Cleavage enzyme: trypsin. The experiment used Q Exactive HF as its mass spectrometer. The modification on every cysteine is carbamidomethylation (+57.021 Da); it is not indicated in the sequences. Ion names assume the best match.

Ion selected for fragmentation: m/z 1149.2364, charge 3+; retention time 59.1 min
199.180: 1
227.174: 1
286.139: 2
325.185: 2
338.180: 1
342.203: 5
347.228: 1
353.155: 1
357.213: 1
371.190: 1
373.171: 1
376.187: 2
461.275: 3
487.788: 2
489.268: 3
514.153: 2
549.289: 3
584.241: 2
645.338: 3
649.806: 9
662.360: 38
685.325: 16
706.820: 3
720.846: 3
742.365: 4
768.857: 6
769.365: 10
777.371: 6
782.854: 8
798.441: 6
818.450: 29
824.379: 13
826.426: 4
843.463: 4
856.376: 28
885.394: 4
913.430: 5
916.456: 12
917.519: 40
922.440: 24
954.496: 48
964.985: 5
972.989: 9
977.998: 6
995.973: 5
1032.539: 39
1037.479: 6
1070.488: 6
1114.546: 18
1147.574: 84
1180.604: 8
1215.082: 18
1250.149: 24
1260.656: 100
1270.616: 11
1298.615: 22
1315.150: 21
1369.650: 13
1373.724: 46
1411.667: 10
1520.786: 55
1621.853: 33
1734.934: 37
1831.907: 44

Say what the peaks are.
199.180 a2, 227.174 b2, 325.185 PLN internal, 338.180 y2, 342.203 b3, 353.155 SHQ internal, 371.190 DVGV internal, 376.187 LDF internal, 461.275 a4, 489.268 b4, 645.338 y5-NH3, 662.360 y5, 782.854 b13²⁺, 818.450 y7, 856.376 b14²⁺, 917.519 y8, 954.496 b8, 1032.539 y9, 1147.574 y10, 1180.604 b10, 1260.656 y11, 1373.724 y12, 1520.786 y13, 1621.853 y14, 1734.934 y15

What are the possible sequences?
1. ILDFLSHQPESCHM[+15.9949]LTFILDDVGVPLNYR (99%)

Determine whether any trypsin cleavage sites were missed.
No missed cleavages.